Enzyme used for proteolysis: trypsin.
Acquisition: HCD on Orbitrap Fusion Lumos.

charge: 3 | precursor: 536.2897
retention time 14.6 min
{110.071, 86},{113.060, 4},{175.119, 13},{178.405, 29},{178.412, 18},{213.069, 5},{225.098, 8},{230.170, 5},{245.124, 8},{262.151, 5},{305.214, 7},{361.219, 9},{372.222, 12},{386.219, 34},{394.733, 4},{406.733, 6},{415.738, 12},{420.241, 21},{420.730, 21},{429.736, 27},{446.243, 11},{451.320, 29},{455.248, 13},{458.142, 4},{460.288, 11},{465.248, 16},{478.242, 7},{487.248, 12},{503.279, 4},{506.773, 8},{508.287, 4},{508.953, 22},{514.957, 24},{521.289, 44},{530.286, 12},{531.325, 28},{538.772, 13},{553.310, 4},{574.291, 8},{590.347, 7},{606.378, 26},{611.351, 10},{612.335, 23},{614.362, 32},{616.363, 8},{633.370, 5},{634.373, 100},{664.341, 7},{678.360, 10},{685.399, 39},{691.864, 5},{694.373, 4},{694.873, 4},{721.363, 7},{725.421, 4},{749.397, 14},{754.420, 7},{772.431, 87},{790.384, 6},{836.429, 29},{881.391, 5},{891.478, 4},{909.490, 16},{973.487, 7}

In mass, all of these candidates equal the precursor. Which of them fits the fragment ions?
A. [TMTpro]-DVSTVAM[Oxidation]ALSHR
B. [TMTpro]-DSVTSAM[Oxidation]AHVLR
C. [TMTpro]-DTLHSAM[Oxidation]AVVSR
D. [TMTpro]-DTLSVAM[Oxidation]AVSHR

Best fit: C
Matched b and y ion counts: 2 for A, 2 for B, 17 for C and 6 for D.

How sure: firm
Fragment matches:
634.37: b3
772.43: y8-CH4SO
110.07: imm(H)
521.29: b2
685.40: y7-CH4SO
386.22: b4++
614.36: y6-CH4SO
836.43: y8
531.33: y5
429.74: b5++
606.38: a3
514.96: precursor-CH4SO+++
420.24: b1
420.73: b5-H2O++
909.49: y9-CH4SO
749.40: y7
455.25: y9-CH4SO++
175.12: y1
538.77: b7++
530.29: precursor-H2O+++
487.25: y9++
460.29: y4
678.36: y6
361.22: y3
225.10: int HS
616.36: b3-H2O
245.12: y2-NH3
574.29: b8++
478.24: y9-H2O++
973.49: y9
305.21: tag ion
262.15: y2
503.28: b2-H2O